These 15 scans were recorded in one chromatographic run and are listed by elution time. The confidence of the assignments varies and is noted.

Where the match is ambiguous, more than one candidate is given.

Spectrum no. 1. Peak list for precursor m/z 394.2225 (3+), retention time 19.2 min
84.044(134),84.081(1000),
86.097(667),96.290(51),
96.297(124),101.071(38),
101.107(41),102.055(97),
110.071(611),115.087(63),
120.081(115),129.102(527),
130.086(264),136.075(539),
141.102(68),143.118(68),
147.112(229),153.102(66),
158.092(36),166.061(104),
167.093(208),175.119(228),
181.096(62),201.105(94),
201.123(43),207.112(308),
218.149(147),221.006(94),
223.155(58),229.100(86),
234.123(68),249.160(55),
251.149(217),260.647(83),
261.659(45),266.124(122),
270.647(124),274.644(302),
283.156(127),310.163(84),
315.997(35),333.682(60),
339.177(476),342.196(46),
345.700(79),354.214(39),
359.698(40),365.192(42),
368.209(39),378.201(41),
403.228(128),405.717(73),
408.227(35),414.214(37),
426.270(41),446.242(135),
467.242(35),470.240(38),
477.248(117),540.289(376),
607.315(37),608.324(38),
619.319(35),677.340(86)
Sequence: KLEH(cam)AVPMAK
Conf.: 0.75
Close rivals: nothing close
Observed mass: 1179.646 Da
Annotation: 84.044 is immonium E-H2O, 84.081 is immonium K-NH3, 86.097 is immonium L/I, 101.107 is a1, 102.055 is immonium E, 110.071 is immonium H, 129.102 is y1-H2O, 130.086 is y1-NH3, 147.112 is y1, 201.123 is y2-NH3, 218.149 is y2, 274.644 is b4-NH3++, 283.156 is b4++, 310.163 is b5-NH3++, 359.698 is b6-NH3++, 365.192 is H(cam)AV internal, 368.209 is b6++, 405.717 is y7++, 408.227 is b7-NH3++, 446.242 is y4, 470.240 is y8++, 619.319 is b5-NH3

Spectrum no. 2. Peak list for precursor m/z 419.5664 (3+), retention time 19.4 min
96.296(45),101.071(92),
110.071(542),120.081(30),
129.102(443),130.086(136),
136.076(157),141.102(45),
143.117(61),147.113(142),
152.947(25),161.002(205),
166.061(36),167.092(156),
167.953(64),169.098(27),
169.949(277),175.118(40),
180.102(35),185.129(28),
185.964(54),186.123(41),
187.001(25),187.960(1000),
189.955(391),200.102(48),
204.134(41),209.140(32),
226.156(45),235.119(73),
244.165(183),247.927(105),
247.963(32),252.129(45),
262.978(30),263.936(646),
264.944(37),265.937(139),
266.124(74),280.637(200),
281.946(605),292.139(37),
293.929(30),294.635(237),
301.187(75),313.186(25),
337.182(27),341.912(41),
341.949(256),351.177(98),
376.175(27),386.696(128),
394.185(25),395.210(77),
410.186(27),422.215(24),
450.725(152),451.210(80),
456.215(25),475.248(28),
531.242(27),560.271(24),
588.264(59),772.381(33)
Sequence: HQQH(cam)LAQLPK
Conf.: 0.75
Close rivals: nothing close
Observed mass: 1255.677 Da
Annotation: 101.071 is immonium Q, 110.071 is immonium H, 129.102 is y1-H2O, 130.086 is y1-NH3, 147.113 is y1, 226.156 is y2-H2O, 244.165 is y2, 266.124 is b2, 294.635 is b4++, 313.186 is LAQ internal, 351.177 is b5++, 376.175 is b3-H2O, 386.696 is b6++, 394.185 is b3, 450.725 is b7++, 560.271 is a4, 588.264 is b4, 772.381 is b6

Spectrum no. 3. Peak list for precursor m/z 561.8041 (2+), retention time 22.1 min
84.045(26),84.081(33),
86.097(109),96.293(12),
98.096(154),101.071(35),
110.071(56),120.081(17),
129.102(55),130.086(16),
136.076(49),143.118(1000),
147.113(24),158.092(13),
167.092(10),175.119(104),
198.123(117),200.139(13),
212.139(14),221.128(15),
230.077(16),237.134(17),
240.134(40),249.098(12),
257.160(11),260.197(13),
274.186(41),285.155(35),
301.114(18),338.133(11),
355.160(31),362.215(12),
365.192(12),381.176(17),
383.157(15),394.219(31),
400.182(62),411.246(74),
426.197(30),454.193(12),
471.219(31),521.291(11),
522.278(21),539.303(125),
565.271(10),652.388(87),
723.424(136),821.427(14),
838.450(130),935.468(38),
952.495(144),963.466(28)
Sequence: (cam)-INDAIQHVR
Conf.: 0.85
Close rivals: nothing close
Theoretical neutral mass: 1121.5942 Da
Explained intensity: 77%
From protein: Aldehyde reductase Ahr (ahr, P27250)
Observed mass: 1121.594 Da
Annotation: 84.045 is immonium Q-NH3, 86.097 is immonium L/I, 101.071 is immonium Q, 110.071 is immonium H, 143.118 is a1, 158.092 is y1-NH3, 175.119 is y1, 230.077 is ND internal, 237.134 is HV internal, 257.160 is a2, 274.186 is y2, 285.155 is b2, 301.114 is NDA internal, 362.215 is y6++, 365.192 is QHV internal, 383.157 is b3-NH3, 394.219 is y3-NH3, 400.182 is b3, 411.246 is y3, 454.193 is b4-NH3, 471.219 is b4, 521.291 is y4-H2O, 522.278 is y4-NH3, 539.303 is y4, 652.388 is y5, 723.424 is y6, 821.427 is y7-NH3, 838.450 is y7, 935.468 is y8-NH3, 952.495 is y8

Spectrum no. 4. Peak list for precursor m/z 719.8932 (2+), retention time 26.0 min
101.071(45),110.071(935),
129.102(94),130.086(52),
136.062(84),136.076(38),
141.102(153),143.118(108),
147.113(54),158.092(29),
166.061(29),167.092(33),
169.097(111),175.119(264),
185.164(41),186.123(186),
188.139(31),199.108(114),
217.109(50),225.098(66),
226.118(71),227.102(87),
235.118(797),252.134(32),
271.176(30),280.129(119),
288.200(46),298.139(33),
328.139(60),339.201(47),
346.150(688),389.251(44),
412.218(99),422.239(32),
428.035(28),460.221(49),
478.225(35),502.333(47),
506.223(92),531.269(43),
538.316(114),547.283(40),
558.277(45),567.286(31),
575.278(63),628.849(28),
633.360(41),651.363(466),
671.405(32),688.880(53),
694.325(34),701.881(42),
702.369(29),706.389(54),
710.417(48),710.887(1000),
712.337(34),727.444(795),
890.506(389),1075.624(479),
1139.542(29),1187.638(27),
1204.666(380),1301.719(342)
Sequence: HPEK(cam)YPQLTIR
Conf.: 0.90
Close rivals: nothing close
Theoretical neutral mass: 1437.7728 Da
Explained intensity: 81%
From protein: Autonomous glycyl radical cofactor (grcA, P68067)
Observed mass: 1437.772 Da
Annotation: 101.071 is immonium Q, 110.071 is immonium H, 136.076 is immonium Y, 158.092 is y1-NH3, 175.119 is y1, 199.108 is PE-CO internal, 217.109 is b2-H2O, 226.118 is PQ internal, 227.102 is PE internal, 235.118 is b2, 271.176 is y2-NH3, 288.200 is y2, 339.201 is PQL internal, 346.150 is b3-H2O, 389.251 is y3, 412.218 is PEK(cam) internal, 460.221 is b7-H2O++, 478.225 is EK(cam)Y internal, 502.333 is y4, 531.269 is b4-H2O, 538.316 is y8++, 567.286 is b9-H2O++, 575.278 is PEK(cam)Y internal, 651.363 is y10++, 694.325 is b5-H2O, 710.417 is y6-NH3, 710.887 is precursor-H2O++, 712.337 is b5, 727.444 is y6, 890.506 is y7, 1075.624 is y8, 1187.638 is y9-NH3, 1204.666 is y9, 1301.719 is y10

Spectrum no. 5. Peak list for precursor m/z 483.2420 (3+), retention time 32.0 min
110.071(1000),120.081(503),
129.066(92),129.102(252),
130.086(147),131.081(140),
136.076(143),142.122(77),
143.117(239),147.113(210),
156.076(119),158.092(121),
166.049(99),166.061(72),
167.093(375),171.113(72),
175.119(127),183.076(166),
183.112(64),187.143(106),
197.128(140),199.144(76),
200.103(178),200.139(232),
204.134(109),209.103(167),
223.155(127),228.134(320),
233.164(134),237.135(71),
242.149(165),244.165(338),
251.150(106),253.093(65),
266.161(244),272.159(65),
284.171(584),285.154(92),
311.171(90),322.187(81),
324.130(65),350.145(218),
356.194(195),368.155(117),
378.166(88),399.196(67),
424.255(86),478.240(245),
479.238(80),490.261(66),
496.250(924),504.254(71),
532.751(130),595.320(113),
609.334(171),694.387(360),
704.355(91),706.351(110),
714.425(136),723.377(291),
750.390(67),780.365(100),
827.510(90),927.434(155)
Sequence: AQIAHFFEH(cam)YK
Conf.: 0.70
Close rivals: nothing close
Observed mass: 1446.704 Da
Annotation: 110.071 is immonium H, 120.081 is immonium F, 129.102 is y1-H2O, 130.086 is y1-NH3, 136.076 is immonium Y, 147.113 is y1, 183.076 is b2-NH3, 200.103 is b2, 322.187 is IAH internal, 504.254 is y3, 532.751 is y7++, 780.365 is y5, 927.434 is y6

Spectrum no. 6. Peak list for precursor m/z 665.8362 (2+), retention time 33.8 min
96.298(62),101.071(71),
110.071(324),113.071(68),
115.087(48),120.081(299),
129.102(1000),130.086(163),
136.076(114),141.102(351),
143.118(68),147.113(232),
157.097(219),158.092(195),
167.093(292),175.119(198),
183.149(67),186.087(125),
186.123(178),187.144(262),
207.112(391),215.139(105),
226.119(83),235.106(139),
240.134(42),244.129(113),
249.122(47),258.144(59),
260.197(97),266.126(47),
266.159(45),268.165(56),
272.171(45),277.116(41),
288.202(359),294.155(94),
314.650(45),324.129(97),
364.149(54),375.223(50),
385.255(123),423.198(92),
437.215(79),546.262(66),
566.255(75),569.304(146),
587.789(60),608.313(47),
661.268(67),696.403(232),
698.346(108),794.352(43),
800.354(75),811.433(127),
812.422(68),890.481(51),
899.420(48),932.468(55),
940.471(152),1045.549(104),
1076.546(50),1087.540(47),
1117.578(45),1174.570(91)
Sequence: GVSFEIEH(cam)VEK
Conf.: 0.75
Close rivals: nothing close
Observed mass: 1329.658 Da
Annotation: 110.071 is immonium H, 120.081 is immonium F, 129.102 is a2, 130.086 is y1-NH3, 147.113 is y1, 157.097 is b2, 226.119 is b3-H2O, 244.129 is b3, 258.144 is y2-H2O, 364.149 is SFE internal, 375.223 is y3, 423.198 is EH(cam)V internal, 437.215 is IEH(cam) internal, 566.255 is EIEH(cam) internal, 569.304 is y4, 587.789 is y9++, 698.346 is y5, 811.433 is y6, 940.471 is y7, 1087.540 is y8, 1174.570 is y9

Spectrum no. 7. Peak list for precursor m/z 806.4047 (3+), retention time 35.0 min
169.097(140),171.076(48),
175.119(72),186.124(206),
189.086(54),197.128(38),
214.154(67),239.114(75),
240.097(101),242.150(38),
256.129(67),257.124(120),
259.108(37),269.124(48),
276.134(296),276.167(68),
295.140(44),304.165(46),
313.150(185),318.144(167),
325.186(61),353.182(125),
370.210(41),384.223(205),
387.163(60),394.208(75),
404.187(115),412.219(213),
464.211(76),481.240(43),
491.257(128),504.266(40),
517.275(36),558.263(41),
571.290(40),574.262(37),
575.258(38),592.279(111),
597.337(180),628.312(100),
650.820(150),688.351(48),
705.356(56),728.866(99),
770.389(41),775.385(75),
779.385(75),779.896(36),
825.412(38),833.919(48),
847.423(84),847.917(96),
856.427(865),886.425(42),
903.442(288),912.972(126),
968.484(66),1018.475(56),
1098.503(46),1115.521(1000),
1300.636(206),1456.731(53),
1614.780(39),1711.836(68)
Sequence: STFQQLPGTGVK(cm)PDQFHSQTR
Conf.: 0.35
Close rivals: nothing close
Observed mass: 2416.192 Da
Annotation: 171.076 is b2-H2O, 175.119 is y1, 189.086 is b2, 256.129 is PGT internal, 276.167 is y2, 313.150 is PGTG internal, 318.144 is b3-H2O, 370.210 is QQL internal, 412.219 is PGTGV internal, 464.211 is b4, 491.257 is y4, 517.275 is FQQL internal, 558.263 is y9++, 574.262 is b5-H2O, 592.279 is b5, 628.312 is y5, 705.356 is b6, 775.385 is y6, 779.896 is y13++, 847.917 is y15-H2O++, 886.425 is y7-NH3, 903.442 is y7, 968.484 is y17-H2O++, 1018.475 is y8, 1098.503 is y9-NH3, 1115.521 is y9

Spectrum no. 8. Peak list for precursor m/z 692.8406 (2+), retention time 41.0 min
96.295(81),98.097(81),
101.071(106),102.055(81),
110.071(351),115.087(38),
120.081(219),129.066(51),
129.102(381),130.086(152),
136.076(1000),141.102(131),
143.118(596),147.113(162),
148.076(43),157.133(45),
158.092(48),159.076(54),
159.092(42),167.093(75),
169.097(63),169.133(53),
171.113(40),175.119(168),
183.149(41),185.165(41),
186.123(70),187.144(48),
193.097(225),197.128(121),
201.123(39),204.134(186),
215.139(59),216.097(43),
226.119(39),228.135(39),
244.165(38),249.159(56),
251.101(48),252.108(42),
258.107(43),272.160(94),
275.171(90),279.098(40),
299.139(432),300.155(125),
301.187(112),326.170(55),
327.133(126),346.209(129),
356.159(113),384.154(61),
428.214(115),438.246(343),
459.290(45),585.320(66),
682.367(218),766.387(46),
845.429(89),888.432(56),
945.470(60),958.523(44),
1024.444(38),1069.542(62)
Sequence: not identified
Observed mass: 1383.667 Da

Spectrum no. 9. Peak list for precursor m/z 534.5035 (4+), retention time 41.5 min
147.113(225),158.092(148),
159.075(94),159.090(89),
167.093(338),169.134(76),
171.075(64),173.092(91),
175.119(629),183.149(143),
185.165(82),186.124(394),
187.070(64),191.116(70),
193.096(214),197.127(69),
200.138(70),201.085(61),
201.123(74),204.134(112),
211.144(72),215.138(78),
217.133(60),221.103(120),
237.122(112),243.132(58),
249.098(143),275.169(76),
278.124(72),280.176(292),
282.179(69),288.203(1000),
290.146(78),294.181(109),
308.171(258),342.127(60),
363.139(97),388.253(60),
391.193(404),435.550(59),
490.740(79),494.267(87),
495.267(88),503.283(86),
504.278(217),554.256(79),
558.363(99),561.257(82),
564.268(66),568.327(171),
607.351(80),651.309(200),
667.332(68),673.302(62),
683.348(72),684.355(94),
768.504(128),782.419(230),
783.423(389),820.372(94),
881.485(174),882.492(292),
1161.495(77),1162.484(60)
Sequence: (cam)-HLPEATHHFPEDYITDR
Conf.: 0.60
Close rivals: H(cam)LPEATHHFPEDYITDR (0.10)
Observed mass: 2133.985 Da
Annotation (top candidate): 158.092 is y1-NH3, 167.093 is a1, 175.119 is y1, 280.176 is a2, 290.146 is y2, 308.171 is b2, 342.127 is PED internal, 391.193 is y3, 490.740 is b8++, 504.278 is y4, 564.268 is b9++, 673.302 is PEATHH internal

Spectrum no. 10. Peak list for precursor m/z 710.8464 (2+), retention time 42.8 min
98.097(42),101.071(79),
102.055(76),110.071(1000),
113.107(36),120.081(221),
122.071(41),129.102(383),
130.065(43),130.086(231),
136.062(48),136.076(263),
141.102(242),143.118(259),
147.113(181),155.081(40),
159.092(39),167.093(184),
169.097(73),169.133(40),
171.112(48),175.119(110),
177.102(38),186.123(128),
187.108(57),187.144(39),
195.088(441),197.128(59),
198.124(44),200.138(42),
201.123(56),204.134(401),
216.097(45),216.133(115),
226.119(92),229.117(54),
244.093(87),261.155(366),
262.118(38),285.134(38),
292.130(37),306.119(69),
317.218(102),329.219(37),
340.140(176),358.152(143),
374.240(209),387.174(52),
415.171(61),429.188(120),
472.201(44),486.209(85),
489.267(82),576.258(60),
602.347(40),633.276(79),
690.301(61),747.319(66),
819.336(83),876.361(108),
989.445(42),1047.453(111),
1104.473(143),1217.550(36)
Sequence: HGYAFNELD(cam)LGK
Conf.: 0.65
Close rivals: HGYAFNE(cam)LDLGK (0.05)
Observed mass: 1419.678 Da
Annotation (top candidate): 102.055 is immonium E, 110.071 is immonium H, 120.081 is immonium F, 129.102 is y1-H2O, 130.086 is y1-NH3, 136.076 is immonium Y, 143.118 is LG-CO internal, 147.113 is y1, 167.093 is a2, 171.112 is LG internal, 186.123 is y2-H2O, 187.108 is y2-NH3, 195.088 is b2, 204.134 is y2, 216.097 is NE-CO internal, 244.093 is NE internal, 262.118 is FN internal, 292.130 is GYA internal, 317.218 is y3, 340.140 is b3-H2O, 358.152 is b3, 429.188 is b4, 489.267 is y4, 576.258 is b5, 602.347 is y5, 690.301 is b6, 819.336 is b7, 1104.473 is b9, 1217.550 is b10

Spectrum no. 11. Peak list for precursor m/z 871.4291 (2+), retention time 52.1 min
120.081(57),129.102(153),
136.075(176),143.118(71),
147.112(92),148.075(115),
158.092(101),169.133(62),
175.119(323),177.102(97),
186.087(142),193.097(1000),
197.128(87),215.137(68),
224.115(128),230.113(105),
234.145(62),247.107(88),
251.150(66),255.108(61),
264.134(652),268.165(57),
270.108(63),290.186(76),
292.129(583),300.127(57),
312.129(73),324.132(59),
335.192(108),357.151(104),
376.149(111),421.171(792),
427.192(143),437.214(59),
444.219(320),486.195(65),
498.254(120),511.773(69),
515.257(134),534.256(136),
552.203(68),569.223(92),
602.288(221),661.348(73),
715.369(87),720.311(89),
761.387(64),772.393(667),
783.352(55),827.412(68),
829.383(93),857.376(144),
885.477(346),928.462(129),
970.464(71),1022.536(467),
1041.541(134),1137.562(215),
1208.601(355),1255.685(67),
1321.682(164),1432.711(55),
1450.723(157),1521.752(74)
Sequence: (cam)-YAEIADHLGLSAPGDR
Conf.: 0.85
Close rivals: nothing close
Theoretical neutral mass: 1740.8431 Da
Explained intensity: 73%
From protein: Bifunctional aldehyde-alcohol dehydrogenase AdhE (adhE, P0A9Q8)
Observed mass: 1740.844 Da
Annotation: 136.075 is immonium Y, 158.092 is y1-NH3, 175.119 is y1, 193.097 is a1, 251.150 is HL internal, 264.134 is a2, 270.108 is PGD internal, 292.129 is b2, 324.132 is ADH internal, 421.171 is b3, 427.192 is y4-NH3, 437.214 is IADH internal, 444.219 is y4, 511.773 is y10++, 515.257 is y5, 534.256 is b4, 602.288 is y6, 661.348 is y13++, 715.369 is y7, 761.387 is y15++, 772.393 is y8, 829.383 is a7, 857.376 is b7, 885.477 is y9, 970.464 is b8, 1022.536 is y10, 1137.562 is y11, 1208.601 is y12, 1321.682 is y13, 1432.711 is y14-H2O, 1450.723 is y14, 1521.752 is y15

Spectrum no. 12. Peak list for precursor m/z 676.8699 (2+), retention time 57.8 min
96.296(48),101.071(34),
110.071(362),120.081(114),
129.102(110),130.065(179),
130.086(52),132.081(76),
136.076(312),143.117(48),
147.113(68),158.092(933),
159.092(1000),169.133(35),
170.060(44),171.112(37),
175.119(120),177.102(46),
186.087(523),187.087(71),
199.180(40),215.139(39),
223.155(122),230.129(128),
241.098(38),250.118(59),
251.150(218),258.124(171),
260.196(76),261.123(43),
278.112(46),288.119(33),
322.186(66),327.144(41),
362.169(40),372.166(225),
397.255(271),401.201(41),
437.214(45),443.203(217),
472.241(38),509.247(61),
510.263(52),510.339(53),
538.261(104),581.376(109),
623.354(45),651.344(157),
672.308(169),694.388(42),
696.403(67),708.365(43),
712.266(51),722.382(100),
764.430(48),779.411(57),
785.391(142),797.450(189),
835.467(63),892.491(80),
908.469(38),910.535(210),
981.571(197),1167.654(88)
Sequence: (cam)-GAWALTDALHIK
Conf.: 0.70
Close rivals: nothing close
Observed mass: 1351.725 Da
Annotation: 110.071 is immonium H, 129.102 is y1-H2O, 130.086 is y1-NH3, 147.113 is y1, 158.092 is a2, 159.092 is immonium W, 186.087 is b2, 215.139 is LT internal, 223.155 is LH-CO internal, 230.129 is AW-CO internal, 251.150 is LH internal, 258.124 is AW internal, 260.196 is y2, 288.119 is TDA internal, 322.186 is ALH internal, 372.166 is b3, 397.255 is y3, 401.201 is ALTD internal, 437.214 is DALH internal, 443.203 is b4, 510.339 is y4, 581.376 is y5, 696.403 is y6, 797.450 is y7, 910.535 is y8, 981.571 is y9, 1167.654 is y10

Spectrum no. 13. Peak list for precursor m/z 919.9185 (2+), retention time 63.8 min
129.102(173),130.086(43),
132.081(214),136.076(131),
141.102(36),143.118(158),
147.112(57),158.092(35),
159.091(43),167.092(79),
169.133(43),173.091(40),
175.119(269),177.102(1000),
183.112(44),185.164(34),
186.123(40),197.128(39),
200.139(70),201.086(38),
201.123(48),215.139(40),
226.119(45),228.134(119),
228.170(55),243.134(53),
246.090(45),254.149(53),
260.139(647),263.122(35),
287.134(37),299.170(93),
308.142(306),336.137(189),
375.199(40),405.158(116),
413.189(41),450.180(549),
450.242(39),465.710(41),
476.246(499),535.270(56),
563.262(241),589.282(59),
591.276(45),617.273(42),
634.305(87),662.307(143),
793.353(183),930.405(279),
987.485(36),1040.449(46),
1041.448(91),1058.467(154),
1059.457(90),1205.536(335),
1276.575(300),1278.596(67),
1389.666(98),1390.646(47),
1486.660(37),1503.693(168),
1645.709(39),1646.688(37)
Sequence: (cam)-FMNLAFQHMADTAER
Conf.: 0.70
Close rivals: nothing close
Observed mass: 1837.822 Da
Annotation: 158.092 is y1-NH3, 173.091 is TA internal, 175.119 is y1, 177.102 is a1, 200.139 is NL-CO internal, 201.086 is AE internal, 228.134 is NL internal, 246.090 is MN internal, 287.134 is y2-NH3, 299.170 is NLA internal, 308.142 is a2, 336.137 is b2, 375.199 is y3, 450.180 is b3, 465.710 is y8++, 476.246 is y4, 535.270 is a4, 563.262 is b4, 591.276 is y5, 617.273 is b5-NH3, 634.305 is b5, 662.307 is y6, 793.353 is y7, 930.405 is y8, 1040.449 is y9-H2O, 1041.448 is y9-NH3, 1058.467 is y9, 1205.536 is y10, 1276.575 is y11, 1389.666 is y12, 1486.660 is y13-NH3, 1503.693 is y13, 1646.688 is b14-H2O

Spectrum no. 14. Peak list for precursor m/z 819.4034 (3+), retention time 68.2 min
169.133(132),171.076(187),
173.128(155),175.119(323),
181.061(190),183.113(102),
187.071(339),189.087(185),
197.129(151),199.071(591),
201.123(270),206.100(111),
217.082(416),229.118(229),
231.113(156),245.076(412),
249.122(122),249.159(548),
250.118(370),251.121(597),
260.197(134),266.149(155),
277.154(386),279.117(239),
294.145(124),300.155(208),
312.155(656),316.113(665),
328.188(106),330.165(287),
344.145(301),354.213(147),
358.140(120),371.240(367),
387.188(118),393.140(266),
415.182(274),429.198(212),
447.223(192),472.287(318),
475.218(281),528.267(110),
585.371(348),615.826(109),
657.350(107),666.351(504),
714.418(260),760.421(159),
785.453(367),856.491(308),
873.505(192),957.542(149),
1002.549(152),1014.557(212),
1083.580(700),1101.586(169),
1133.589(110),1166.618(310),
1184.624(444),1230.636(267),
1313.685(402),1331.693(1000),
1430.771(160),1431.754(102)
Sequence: ESLYLADEVFM(cam)SGTAAEITPVR
Conf.: 0.20
Close rivals: ESLYLAD(cam)EVFMSGTAAEITPVR (0.15); ESLYLADE(cam)VFMSGTAAEITPVR (0.15)
Observed mass: 2455.188 Da
Annotation (top candidate): 175.119 is y1, 189.087 is a2, 199.071 is b2-H2O, 217.082 is b2, 300.155 is LAD internal, 312.155 is b3-H2O, 316.113 is ADE internal, 330.165 is b3, 344.145 is DEV internal, 354.213 is y3-NH3, 371.240 is y3, 415.182 is ADEV internal, 429.198 is LADE internal, 472.287 is y4, 475.218 is b4-H2O, 585.371 is y5, 714.418 is y6, 785.453 is y7, 856.491 is y8, 957.542 is y9, 1014.557 is y10, 1083.580 is y11-H2O, 1101.586 is y11

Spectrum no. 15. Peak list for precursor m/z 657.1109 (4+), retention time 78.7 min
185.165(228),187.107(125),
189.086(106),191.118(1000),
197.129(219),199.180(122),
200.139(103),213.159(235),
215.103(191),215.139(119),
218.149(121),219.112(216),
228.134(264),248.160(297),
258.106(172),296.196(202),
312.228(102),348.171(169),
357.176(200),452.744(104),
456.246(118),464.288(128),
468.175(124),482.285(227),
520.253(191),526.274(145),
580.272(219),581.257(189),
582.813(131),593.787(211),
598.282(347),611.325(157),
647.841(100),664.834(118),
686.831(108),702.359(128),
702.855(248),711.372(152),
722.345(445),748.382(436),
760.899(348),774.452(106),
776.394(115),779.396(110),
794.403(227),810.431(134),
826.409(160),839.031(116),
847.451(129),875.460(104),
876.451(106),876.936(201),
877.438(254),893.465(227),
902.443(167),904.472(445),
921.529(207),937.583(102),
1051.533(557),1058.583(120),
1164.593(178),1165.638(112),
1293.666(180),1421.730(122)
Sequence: QSDGPLPVVIVVQEIFGVHEH(cam)IR
Conf.: 0.70
Close rivals: nothing close
Observed mass: 2624.414 Da
Annotation: 185.165 is VI-CO internal, 197.129 is PV internal, 200.139 is VQ-CO internal, 213.159 is VI internal, 228.134 is VQ internal, 258.106 is QE internal, 296.196 is PVV internal, 312.228 is VVI internal, 357.176 is VQE internal, 452.744 is y7++, 456.246 is VVQE internal, 468.175 is b5-NH3, 482.285 is y3, 526.274 is y8++, 580.272 is b6-H2O, 581.257 is b6-NH3, 582.813 is y9++, 598.282 is b6, 611.325 is y4, 702.359 is y11-H2O++, 702.855 is y11-NH3++, 711.372 is y11++, 748.382 is y5, 760.899 is y12++, 776.394 is b8-H2O, 794.403 is b8, 810.431 is y13++, 847.451 is y6, 875.460 is b9-H2O, 876.451 is b9-NH3, 893.465 is b9, 904.472 is y7, 1051.533 is y8, 1293.666 is y10, 1421.730 is y11

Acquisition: Sample organism: Escherichia coli. Digestion was done with trypsin. Acquired on Q Exactive with HCD.